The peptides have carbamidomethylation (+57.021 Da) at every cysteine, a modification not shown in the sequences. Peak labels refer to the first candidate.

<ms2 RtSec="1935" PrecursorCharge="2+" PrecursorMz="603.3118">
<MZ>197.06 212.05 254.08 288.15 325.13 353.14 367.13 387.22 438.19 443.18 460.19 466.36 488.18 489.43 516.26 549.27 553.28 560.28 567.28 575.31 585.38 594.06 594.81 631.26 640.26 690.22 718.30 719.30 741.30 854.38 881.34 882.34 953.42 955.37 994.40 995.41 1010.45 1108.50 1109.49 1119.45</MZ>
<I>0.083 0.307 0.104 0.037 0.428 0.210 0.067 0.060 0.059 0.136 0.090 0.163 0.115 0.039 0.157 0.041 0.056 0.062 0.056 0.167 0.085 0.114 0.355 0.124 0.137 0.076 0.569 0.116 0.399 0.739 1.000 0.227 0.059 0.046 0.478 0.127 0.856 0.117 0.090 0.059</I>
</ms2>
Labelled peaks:
* 288.15 = y2+
* 387.22 = y3+
* 516.26 = y4+
* 631.26 = y5+
* 718.30 = y6+
* 881.34 = y7+
* 994.40 = y8+
* 1108.50 = y9+
* 212.05 = b2+
* 325.13 = b3+
* 488.18 = b4+
* 575.31 = b5+
* 690.22 = b6+
* 460.19 = a4+
* 594.06 = p-H2O++
* 719.30 = y6+ M+1
* 882.34 = y7+ M+1
* 995.41 = y8+ M+1
* 1109.49 = y9+ M+1
Assignment: PNIYSDEVLR, probability 0.99
Modified residues: none | Calculated monoisotopic mass: 1204.6088 Da | Precursor mass error: +0.2 ppm | Matched intensity: 54% | Backbone bonds with an ion: 8 of 9 | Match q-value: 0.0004 | Peptide ends: one end was not made by the enzyme | Residues whose order the peaks leave open: L9-R10

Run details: Recorded for this sample: run type: standard; material: synthetic tryptic peptide pool. Spectra from Orbitrap Fusion ETD, fragmentation method CID. The fragment scans are low resolution (about ±0.5 m/z). The peptides are synthetic standards.